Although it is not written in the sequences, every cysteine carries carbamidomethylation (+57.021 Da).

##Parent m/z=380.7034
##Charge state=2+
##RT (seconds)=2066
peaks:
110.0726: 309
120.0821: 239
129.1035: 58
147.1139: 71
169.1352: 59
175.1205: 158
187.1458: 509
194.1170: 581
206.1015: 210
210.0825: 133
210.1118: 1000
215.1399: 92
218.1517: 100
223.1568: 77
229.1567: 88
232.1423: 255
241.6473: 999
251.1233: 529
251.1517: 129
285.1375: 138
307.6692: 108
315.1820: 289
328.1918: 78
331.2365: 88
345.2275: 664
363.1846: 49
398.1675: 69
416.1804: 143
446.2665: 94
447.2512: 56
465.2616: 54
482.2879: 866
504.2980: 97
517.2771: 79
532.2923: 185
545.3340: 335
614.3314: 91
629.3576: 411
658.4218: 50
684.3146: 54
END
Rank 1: MFHLGR, very strong
Mods: none | Calculated mass: 759.3850 Da | Intensity explained: 56% | Source protein: Carnitine O-acetyltransferase (CRAT, P43155) | Position in protein: 459-464 | Protein's organism: Homo sapiens | Stretches of unproven order: none
Fragment matches: imm H 110.0726; imm F 120.0821; y(1) 175.1205; internal HL-CO 223.1568; y(2) 232.1423; y(4)(2+) 241.6473; a(2) 251.1233; internal HL 251.1517; internal FH 285.1375; y(5)(2+) 315.1820; y(3) 345.2275; b(3)-H2O 398.1675; b(3) 416.1804; y(4)-NH3 465.2616; y(4) 482.2879; y(5) 629.3576

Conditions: Sample: Homo sapiens. Protein cleavage by trypsin. MS/MS fragmentation: HCD.